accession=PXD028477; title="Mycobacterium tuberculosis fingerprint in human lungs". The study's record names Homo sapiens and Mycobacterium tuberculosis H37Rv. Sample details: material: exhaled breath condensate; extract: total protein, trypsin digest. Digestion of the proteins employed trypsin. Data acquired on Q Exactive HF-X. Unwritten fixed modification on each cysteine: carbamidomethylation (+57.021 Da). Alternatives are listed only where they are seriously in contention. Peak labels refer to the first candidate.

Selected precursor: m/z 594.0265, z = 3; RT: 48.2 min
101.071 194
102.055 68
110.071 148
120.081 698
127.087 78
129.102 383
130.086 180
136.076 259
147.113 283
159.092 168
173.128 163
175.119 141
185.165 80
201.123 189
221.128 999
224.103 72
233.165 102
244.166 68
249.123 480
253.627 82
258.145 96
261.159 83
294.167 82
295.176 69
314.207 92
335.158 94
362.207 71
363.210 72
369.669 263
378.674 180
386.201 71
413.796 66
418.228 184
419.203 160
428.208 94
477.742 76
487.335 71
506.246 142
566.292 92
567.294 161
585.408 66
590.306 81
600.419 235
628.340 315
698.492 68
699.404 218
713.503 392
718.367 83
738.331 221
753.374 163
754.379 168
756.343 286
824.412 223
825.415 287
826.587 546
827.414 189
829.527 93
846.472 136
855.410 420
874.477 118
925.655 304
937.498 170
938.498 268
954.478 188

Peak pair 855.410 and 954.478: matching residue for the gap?
Subtraction gives 99.068, which matches the residue mass of valine (V) (99.068).

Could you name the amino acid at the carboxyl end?
Lysine, i.e. K.

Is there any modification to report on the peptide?
No modification to report.

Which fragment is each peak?
147.11 y1, 487.34 y4, 600.42 y5, 713.50 y6, 826.59 y7, 413.80 y7 2+, 925.66 y8, 294.17 b2, 506.25 b4, 253.63 b4 2+, 335.16 b5 2+, 756.34 b6, 378.67 b6 2+, 855.41 b7, 428.21 b7 2+, 954.48 b8, 477.74 b8 2+, 129.10 y1-H2O, 130.09 y1-NH3, 201.12 y2-NH3, 314.21 y3-NH3, 738.33 b6-H2O, 369.67 b6-H2O 2+, 419.20 b7-H2O 2+, 827.41 a7, 110.07 H immonium, 136.08 Y immonium

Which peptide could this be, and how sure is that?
{"RHPDYSVVLLLRLAK": "99%"}